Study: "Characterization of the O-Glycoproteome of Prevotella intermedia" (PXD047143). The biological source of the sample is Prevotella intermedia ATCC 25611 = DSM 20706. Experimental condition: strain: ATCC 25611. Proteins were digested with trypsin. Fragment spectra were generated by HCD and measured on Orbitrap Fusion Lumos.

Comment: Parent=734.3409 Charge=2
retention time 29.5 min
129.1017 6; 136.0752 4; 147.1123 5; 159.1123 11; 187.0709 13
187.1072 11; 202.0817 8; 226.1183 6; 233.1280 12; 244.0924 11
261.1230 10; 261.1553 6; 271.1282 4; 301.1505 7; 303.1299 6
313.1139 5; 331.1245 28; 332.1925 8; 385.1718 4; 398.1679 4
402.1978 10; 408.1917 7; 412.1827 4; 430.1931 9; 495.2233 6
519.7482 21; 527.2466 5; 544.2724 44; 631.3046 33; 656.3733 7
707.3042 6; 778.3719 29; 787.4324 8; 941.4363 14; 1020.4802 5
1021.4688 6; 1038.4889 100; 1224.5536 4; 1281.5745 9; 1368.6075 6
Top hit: VSGGEPYFSPDANK
Est. probability: 99%
Also possible: -
Mods: none | Mass error: -0.4 ppm | Share of listed intensity explained: 93% | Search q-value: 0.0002 | Taxon: Prevotella intermedia | Precursor neutral mass: 1466.667 Da
Peak identities: y1-H2O = 129.1017, Y immonium = 136.0752, y1 = 147.1123, a2 = 159.1123, internal-GE = 187.0709, b2 = 187.1072, internal-SGG = 202.0817, b3-H2O = 226.1183, internal-PY-CO = 233.1280, internal-GGE = 244.0924, internal-PY = 261.1230, y2 = 261.1553, b4 = 301.1505, internal-SGGE = 331.1245, y3 = 332.1925, internal-YFS = 398.1679, a5 = 402.1978, internal-PYF = 408.1917, b5-H2O = 412.1827, b5 = 430.1931, internal-PYFS = 495.2233, y9²⁺ = 519.7482, b6 = 527.2466, y5 = 544.2724, y6 = 631.3046, internal-PYFSPD = 707.3042, y7 = 778.3719, y8 = 941.4363, y9-H2O = 1020.4802, b10 = 1021.4688, y9 = 1038.4889, y11 = 1224.5536, y12 = 1281.5745, y13 = 1368.6075